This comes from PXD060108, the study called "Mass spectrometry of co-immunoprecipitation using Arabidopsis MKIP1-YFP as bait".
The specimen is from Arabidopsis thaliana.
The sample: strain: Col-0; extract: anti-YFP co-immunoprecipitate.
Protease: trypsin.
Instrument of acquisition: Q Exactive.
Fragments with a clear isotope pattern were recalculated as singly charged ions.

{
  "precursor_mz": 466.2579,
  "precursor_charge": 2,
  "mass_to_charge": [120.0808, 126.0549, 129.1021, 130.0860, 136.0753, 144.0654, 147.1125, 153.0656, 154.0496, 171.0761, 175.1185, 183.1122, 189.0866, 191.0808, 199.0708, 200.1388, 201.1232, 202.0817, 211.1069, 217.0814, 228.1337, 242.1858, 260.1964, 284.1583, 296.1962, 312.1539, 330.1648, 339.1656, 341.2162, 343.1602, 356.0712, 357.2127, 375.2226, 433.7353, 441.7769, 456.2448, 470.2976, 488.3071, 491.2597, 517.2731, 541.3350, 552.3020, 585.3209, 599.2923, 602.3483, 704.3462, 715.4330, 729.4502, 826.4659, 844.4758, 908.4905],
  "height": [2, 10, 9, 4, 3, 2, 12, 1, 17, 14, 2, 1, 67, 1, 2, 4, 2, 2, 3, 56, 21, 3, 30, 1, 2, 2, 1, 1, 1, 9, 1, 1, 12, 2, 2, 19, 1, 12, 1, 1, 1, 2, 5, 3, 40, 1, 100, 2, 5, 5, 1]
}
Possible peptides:
* SELNLDLK | 0.99
Formula: C40H70N10O15 | Monoisotopic mass: 930.5022 Da | Error: -1.0 ppm | Cleavages seen: 7 of 7 | Stretches of unproven order: none
Identified fragments: 129.10 (y1-H2O), 130.09 (y1-NH3), 147.11 (y1), 189.09 (a2), 199.07 (b2-H2O), 200.14 (int LN-CO), 217.08 (b2), 228.13 (int LN), 242.19 (y2-H2O), 260.20 (y2), 312.15 (b3-H2O), 330.16 (b3), 341.22 (int LNL), 343.16 (int NLD), 357.21 (y3-H2O), 375.22 (y3), 456.24 (int LNLD), 470.30 (y4-H2O), 488.31 (y4), 585.32 (y5-NH3), 602.35 (y5), 715.43 (y6), 826.47 (y7-H2O), 844.48 (y7)